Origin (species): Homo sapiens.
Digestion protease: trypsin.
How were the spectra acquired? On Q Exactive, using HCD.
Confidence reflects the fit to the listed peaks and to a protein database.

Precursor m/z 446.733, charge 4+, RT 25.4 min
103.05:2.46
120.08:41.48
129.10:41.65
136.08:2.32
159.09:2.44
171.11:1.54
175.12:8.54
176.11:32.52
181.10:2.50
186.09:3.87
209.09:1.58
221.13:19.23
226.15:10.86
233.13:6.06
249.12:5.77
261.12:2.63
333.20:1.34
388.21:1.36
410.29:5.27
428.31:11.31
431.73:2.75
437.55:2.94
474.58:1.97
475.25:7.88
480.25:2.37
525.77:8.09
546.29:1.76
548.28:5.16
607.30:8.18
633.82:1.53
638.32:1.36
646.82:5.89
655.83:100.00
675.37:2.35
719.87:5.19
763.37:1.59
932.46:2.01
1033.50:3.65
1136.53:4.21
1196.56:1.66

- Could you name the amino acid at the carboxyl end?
  It is arginine (R).

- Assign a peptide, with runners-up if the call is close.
  1) FTPKPYTSSARPFER: 99%

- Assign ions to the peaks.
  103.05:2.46 n/a
120.08:41.48 Imm-F
129.10:41.65 n/a
136.08:2.32 Imm-Y
159.09:2.44 n/a
171.11:1.54 n/a
175.12:8.54 y1
176.11:32.52 n/a
181.10:2.50 n/a
186.09:3.87 n/a
209.09:1.58 n/a
221.13:19.23 a2
226.15:10.86 int(PK)
233.13:6.06 int(PY-CO)
249.12:5.77 b2
261.12:2.63 int(PY)
333.20:1.34 n/a
388.21:1.36 y6²⁺
410.29:5.27 n/a
428.31:11.31 n/a
431.73:2.75 y7²⁺
437.55:2.94 y11³⁺
474.58:1.97 n/a
475.25:7.88 y8²⁺
480.25:2.37 y12³⁺
525.77:8.09 y9²⁺
546.29:1.76 y14³⁺
548.28:5.16 y4
607.30:8.18 y10²⁺
633.82:1.53 n/a
638.32:1.36 n/a
646.82:5.89 y11-H2O²⁺
655.83:100.00 y11²⁺
675.37:2.35 n/a
719.87:5.19 y12²⁺
763.37:1.59 n/a
932.46:2.01 y8-NH3
1033.50:3.65 y9-NH3
1136.53:4.21 n/a
1196.56:1.66 y10-NH3

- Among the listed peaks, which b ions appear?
  b2.

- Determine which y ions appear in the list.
  y1, y4, y6, y7, y8, y9, y10, y11, y12 and y14.

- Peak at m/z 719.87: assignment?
  The peak at m/z 719.87 is y12²⁺: the last 12 residues (KPYTSSARPFER), charge 2+.

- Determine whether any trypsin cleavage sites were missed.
  No missed cleavages.